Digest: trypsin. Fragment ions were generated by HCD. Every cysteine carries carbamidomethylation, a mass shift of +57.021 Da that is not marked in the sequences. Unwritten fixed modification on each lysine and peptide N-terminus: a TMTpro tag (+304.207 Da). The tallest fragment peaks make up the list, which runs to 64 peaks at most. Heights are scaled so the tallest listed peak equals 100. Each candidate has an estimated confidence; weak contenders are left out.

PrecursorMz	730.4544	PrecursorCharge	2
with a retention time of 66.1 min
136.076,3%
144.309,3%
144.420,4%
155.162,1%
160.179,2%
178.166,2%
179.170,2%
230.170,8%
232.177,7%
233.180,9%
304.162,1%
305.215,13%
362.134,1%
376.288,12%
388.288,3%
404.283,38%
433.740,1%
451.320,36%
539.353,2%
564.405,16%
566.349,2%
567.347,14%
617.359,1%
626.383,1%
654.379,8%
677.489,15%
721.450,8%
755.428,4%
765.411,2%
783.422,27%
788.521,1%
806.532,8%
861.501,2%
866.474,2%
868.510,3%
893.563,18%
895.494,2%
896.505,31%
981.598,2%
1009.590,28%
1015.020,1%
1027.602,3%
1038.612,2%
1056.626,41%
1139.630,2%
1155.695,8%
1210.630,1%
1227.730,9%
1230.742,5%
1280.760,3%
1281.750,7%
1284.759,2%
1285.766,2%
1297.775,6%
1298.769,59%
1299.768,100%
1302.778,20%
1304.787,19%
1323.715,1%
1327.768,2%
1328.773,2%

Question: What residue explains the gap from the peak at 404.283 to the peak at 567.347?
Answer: With a residue mass of 163.063, tyrosine (Y) matches the gap of 163.064.

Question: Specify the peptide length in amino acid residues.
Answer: Peptide length = 7 residues.

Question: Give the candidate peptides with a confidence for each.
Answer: VYSELLK (confidence 0.99)

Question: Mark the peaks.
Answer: 1056.626: y6, 404.283: b1, 451.320: y1, 896.505: b5, 1009.590: b6, 783.422: b4, 893.563: y5, 564.405: y2, 677.489: y3, 567.347: b2, 305.215: cleaved tag, 376.288: a1, 721.450: precursor-H2O^2, 654.379: b3, 806.532: y4, 755.428: a4, 136.076: Y immonium, 868.510: a5, 765.411: b4-H2O, 981.598: a6, 539.353: a2, 1038.612: y6-H2O, 788.521: y4-H2O, 626.383: a3

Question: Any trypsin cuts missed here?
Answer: Missed sites: 0.